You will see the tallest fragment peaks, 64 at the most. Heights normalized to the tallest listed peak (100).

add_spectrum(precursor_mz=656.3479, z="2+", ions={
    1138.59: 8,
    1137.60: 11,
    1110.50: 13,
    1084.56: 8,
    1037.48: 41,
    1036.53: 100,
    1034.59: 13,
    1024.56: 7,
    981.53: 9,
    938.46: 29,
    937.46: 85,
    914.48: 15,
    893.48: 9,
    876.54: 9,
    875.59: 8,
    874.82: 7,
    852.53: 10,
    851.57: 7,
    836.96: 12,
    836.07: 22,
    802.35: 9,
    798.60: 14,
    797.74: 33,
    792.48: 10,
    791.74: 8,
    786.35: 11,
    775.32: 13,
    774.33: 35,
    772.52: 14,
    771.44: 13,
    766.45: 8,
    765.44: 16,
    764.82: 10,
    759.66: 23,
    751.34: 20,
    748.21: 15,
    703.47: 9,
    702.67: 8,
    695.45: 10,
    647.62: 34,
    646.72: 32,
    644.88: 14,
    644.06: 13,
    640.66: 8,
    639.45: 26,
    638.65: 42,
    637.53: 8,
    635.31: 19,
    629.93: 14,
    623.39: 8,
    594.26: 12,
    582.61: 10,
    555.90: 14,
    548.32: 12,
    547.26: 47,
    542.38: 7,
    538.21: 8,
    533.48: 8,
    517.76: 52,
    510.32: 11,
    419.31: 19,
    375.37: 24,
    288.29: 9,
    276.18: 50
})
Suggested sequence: FQVYNIQMIR
Confidence: 99%
Mods: none
Chemical formula: C60H94N16O15S
Precursor mass error: +0.5 ppm
Cleavages seen: 7 of 9
Annotated peaks: 276.18 -> b(2)+ | 288.29 -> y(2)+ | 419.31 -> y(3)+ | 510.32 -> a(4)+ | 538.21 -> b(4)+ | 547.26 -> y(4)+ | 548.32 -> y(4)+ 13C | 635.31 -> b(5)-NH3+ | 647.62 -> parent-H2O++ | 765.44 -> b(6)+ | 766.45 -> b(6)+ 13C | 774.33 -> y(6)+ | 775.32 -> y(6)+ 13C | 893.48 -> b(7)+ | 937.46 -> y(7)+ | 938.46 -> y(7)+ 13C | 1024.56 -> b(8)+ | 1036.53 -> y(8)+ | 1037.48 -> y(8)+ 13C | 1137.60 -> b(9)+ | 1138.59 -> b(9)+ 13C

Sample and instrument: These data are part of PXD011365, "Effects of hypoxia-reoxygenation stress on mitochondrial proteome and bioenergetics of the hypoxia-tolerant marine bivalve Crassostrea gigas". Derived from Magallana gigas. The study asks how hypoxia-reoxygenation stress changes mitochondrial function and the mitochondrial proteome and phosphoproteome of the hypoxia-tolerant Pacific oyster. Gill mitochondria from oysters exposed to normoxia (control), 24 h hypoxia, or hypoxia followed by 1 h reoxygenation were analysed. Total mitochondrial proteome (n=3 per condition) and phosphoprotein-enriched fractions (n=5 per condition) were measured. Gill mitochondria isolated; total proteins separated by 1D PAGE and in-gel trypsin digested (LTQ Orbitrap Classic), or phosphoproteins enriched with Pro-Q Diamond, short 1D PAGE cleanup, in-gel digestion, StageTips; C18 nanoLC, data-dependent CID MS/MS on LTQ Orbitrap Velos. The peptides come from proteins digested with trypsin. The fragment scans are low resolution (about ±0.5 m/z).